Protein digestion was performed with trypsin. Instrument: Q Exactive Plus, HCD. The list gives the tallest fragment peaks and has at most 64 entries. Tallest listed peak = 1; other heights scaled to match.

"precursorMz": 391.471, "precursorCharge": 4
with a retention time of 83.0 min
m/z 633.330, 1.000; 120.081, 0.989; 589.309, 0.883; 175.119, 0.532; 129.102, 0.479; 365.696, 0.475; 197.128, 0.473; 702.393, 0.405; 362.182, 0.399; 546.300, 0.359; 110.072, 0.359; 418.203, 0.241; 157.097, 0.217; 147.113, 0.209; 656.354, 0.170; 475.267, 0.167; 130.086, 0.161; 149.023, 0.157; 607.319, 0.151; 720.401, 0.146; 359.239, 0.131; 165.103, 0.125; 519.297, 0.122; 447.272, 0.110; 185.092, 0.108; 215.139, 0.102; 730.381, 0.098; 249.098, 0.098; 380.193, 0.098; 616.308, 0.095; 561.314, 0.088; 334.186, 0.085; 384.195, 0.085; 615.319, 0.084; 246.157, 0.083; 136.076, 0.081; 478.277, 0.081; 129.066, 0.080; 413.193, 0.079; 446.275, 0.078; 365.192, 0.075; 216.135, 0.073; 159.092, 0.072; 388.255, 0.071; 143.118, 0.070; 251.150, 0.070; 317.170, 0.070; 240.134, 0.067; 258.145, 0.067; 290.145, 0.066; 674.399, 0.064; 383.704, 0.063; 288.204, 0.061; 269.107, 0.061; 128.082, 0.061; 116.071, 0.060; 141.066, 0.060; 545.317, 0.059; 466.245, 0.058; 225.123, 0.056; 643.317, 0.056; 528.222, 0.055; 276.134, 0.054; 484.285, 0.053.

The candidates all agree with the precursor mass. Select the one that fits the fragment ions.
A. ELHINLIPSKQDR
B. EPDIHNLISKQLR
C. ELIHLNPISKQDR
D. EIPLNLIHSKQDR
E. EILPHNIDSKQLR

A; ELHINLIPSKQDR. The matched b and y ions number 11 for A, 2 for B, 7 for C, 6 for D and 2 for E.

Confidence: 0.99
Annotation:
* 633.330 = y5
* 589.309 = b5-H2O
* 175.119 = y1
* 365.696 = y6^2
* 702.393 = b6-H2O
* 362.182 = b3-H2O
* 546.300 = y4
* 110.072 = immonium H
* 418.203 = y3
* 157.097 = PS-CO internal
* 475.267 = b4-H2O
* 607.319 = b5
* 720.401 = b6
* 185.092 = PS internal
* 215.139 = a2
* 730.381 = y6
* 380.193 = b3
* 616.308 = y5-NH3
* 615.319 = y5-H2O
* 478.277 = LHIN internal
* 365.192 = HIN internal
* 216.135 = SK internal
* 251.150 = LH internal
* 317.170 = y5^2
* 290.145 = y2
* 225.123 = b2-H2O